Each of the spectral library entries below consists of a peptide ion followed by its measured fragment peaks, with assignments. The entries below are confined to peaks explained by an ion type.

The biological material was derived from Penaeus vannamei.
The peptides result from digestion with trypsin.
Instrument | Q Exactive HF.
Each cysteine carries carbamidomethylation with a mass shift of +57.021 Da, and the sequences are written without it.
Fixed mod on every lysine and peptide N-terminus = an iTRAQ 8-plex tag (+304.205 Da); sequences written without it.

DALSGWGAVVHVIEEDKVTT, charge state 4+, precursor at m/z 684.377
102.055 8 y1-H2O
110.071 48 Imm-H
159.091 100 Imm-W
173.128 7 internal LS-CO
201.124 14 internal LS
203.102 46 y2-H2O
209.140 12 internal VH-CO
216.113 11 internal GW-CO
221.113 63 y2
228.134 11 internal GAV
237.134 26 internal VH
244.108 11 internal GW
305.210 26 cleaved tag
336.202 13 internal VVH
420.238 54 b1
463.282 8 a2
491.274 90 b2
576.363 8 a3
604.359 46 b3
673.379 9 b4-H2O
691.389 19 b4
699.376 45 b11 2+
730.403 15 b5-H2O
748.413 57 b5
805.450 21 b13 2+
805.773 38 b17 3+
838.797 8 b18 3+
839.131 15 b18 3+ iso1
869.976 8 b14 2+
934.495 13 b6
991.512 11 b7
1062.551 22 b8
1161.623 16 b9
1238.676 7 y8
1260.690 23 b10
Posterior probability: 0.99

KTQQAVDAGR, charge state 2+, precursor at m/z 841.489
112.087 3 Imm-R-NH3
158.092 5 y1-NH3
175.119 18 y1
215.113 3 y2-NH3
232.140 6 y2
286.148 3 y3-NH3
303.177 100 y3
305.208 8 cleaved tag
401.178 3 y4-NH3
418.204 12 y4
583.354 7 b5 2+
588.307 8 y6
632.881 5 b6 2+
690.400 12 b7 2+
709.506 4 a1
716.365 5 y7
737.501 18 b1
754.431 2 b9 2+
827.406 3 y8-NH3
832.482 9 p-H2O 2+
832.974 17 p-NH3 2+
844.430 6 y8
945.476 29 y9
966.609 3 b3
1094.664 4 b4
1165.702 3 b5
1264.767 3 b6
1362.765 3 b7-NH3
Posterior probability: 0.99

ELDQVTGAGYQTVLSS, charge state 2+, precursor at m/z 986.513
101.071 15 Imm-Q
136.076 100 Imm-Y
212.103 49 internal TGA-H2O
230.114 19 internal TGA
292.129 13 internal AGY
349.151 10 internal GYQ
434.250 33 b1
450.199 10 internal GYQT
547.336 15 b2
662.365 35 b3
790.420 42 b4
889.488 62 b5
972.529 14 b6-H2O
990.538 26 b6
1047.561 19 b7
1118.595 48 b8
1175.617 55 b9
1310.687 8 a10
1338.679 26 b10
Posterior probability: 0.98

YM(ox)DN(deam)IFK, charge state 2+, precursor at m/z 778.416
136.076 32 Imm-Y
440.279 30 a1
451.315 81 y1
468.274 50 b1
551.308 10 b2-CH4SO
598.386 35 y2
711.470 59 y3
730.336 19 b3
746.416 100 p-CH4SO 2+
781.364 42 b4-CH4SO
826.495 24 y4
845.363 31 b4
894.452 12 b5-CH4SO
958.452 10 b5
1024.560 11 y6-CH4SO
Posterior probability: 0.99